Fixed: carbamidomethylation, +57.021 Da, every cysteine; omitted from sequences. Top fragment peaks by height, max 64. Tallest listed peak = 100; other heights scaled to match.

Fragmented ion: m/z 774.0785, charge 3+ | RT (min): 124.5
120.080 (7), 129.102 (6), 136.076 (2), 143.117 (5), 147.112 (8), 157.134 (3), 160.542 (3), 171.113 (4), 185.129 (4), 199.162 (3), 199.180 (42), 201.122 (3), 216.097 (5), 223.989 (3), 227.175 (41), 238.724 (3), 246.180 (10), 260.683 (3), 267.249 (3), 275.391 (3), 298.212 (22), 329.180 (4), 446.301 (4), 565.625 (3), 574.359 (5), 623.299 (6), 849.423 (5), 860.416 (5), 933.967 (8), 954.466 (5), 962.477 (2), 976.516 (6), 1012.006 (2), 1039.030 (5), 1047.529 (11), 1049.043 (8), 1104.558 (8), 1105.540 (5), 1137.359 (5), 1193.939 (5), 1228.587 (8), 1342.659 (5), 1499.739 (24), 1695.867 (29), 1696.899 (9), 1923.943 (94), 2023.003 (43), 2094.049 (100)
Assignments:
ion	m/z
y1 +K	147.112
y2 +V	246.180
y4 +SI	446.301
y5 +Q	574.359
y8 +CLE	976.516
y10 +TE[Cation:Na]	1228.587
y13 +GTL	1499.739
y15 +PV	1695.867
y17++ +GN	933.967
y18 +G	1923.943
y18++	962.477
y19 +V	2023.003
y19++	1012.006
y20 +A	2094.049
y20++	1047.529
b2 +IL	227.175
b3 +A	298.212
y1-H2O	129.102
y20-NH3++	1039.030
a2	199.180
int(AV-CO)	143.117
int(LA-CO)	157.134
int(AV)	171.113
int(LA)	185.129
int(SI)	201.122
int(QS)	216.097
int(QSI)	329.180
Proposed peptides:
1. ILAVGGNPVGTLTECLEQSIVK + a sodium ion in place of a proton (+21.982 Da) (site open): high, 90%

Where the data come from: Taxon: Staphylococcus aureus. 100 µg protein reduced (DTT), alkylated (iodoacetamide), trypsin digested, C18 cleaned; 500 ng on 50 cm PepMap C18 nanoLC, 155 min gradient; Orbitrap Fusion Lumos DDA, HCD, MS1 120k, MS2 30k. Enzymatic digestion was performed using trypsin. Measurements were performed with Orbitrap Fusion Lumos as the instrument.